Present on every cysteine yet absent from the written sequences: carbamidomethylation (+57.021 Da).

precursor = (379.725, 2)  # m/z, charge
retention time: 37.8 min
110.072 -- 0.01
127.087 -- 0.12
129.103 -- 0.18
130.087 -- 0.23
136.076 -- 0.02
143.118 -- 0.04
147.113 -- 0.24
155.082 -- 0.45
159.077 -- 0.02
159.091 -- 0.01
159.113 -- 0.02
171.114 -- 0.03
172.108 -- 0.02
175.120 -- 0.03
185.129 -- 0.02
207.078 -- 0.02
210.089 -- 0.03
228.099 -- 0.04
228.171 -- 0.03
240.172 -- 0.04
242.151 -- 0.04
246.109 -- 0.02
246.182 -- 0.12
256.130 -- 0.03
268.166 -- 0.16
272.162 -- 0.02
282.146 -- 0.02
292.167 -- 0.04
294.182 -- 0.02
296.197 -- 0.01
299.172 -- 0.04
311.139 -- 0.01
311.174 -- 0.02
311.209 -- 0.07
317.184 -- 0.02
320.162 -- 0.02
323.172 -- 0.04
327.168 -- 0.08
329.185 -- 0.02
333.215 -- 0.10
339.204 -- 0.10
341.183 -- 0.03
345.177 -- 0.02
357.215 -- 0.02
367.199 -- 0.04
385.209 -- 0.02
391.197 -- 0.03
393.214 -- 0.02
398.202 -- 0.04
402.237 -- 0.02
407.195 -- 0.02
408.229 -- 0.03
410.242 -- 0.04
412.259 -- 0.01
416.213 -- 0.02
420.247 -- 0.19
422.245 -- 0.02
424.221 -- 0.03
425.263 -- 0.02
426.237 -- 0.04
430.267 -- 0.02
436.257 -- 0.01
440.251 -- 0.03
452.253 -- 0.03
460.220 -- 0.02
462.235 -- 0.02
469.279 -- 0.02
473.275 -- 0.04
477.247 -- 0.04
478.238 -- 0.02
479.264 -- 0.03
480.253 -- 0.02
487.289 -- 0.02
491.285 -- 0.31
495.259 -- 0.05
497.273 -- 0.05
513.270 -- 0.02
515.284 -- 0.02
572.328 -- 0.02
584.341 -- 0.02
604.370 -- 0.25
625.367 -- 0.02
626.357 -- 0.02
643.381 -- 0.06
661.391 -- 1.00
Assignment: PGLASSVK
Reliability: 0.99
Theoretical neutral mass: 757.4334 Da; Matched intensity: 76%; Protein match: Probable ATP-dependent RNA helicase DDX28 (DDX28, Q9NUL7); Protein's organism: Homo sapiens; Neutral mass: 757.435 Da
Fragment assignments:
127.087: a2
129.103: y1-H2O
130.087: y1-NH3
143.118: GL-CO internal
147.113: y1
155.082: b2
159.077: AS internal
171.114: GL internal
185.129: LA internal
228.099: ASS-H2O internal
228.171: y2-H2O
240.172: a3
242.151: GLA internal
246.109: ASS internal
246.182: y2
268.166: b3
272.162: LAS internal
311.209: a4
329.185: GLAS internal
333.215: y3
339.204: b4
345.177: ASSV internal
402.237: y4-H2O
408.229: b5-H2O
420.247: y4
426.237: b5
473.275: y5-H2O
491.285: y5
495.259: b6-H2O
513.270: b6
604.370: y6
643.381: y7-H2O
661.391: y7

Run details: Biological source: Homo sapiens. Peptides were fragmented with HCD.